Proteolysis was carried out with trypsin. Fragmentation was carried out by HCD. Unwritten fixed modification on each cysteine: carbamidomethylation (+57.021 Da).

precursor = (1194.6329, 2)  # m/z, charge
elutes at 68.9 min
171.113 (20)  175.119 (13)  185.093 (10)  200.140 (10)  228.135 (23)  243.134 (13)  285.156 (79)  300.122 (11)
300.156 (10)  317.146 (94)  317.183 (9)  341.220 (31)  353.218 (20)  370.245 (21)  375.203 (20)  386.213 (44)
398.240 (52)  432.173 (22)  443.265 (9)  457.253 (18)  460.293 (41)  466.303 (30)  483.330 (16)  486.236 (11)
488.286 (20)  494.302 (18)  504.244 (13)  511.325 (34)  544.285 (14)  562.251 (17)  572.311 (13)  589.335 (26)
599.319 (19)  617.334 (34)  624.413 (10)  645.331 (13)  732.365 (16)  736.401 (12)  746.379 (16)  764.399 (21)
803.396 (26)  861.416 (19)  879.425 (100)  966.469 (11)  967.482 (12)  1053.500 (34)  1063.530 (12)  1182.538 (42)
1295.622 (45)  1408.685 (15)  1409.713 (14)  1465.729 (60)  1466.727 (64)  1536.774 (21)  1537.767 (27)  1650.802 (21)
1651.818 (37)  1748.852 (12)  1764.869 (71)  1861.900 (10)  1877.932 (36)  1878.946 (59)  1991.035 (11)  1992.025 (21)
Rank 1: GLNLLINNAGLIESYGTTSAPNR
Confidence in the match: near certain
Mods: none
Theoretical neutral mass: 2387.2445 Da
Error: +2.8 ppm
Matched intensity: 61%
Bond coverage: 19 of 22
Order taken from the database: G1-L2, G10-L11, P21-N22
Assignments: 171.113: b2, 175.119: y1, 200.140: int. LN-CO, 228.135: int. LN, 243.134: int. IE, 285.156: b3, 341.220: int. LNL, 370.245: a4, 386.213: y3, 398.240: b4, 457.253: y4, 483.330: a5, 494.302: b5-NH3, 511.325: b5, 544.285: y5, 624.413: b6, 645.331: y6, 746.379: y7, 803.396: y8, 966.469: y9, 1053.500: y10, 1182.538: y11, 1295.622: y12, 1465.729: y14, 1466.727: y14 isotope, 1536.774: y15, 1537.767: y15 isotope, 1650.802: y16, 1651.818: y16 isotope, 1764.869: y17, 1877.932: y18, 1878.946: y18 isotope, 1991.035: y19, 1992.025: y19 isotope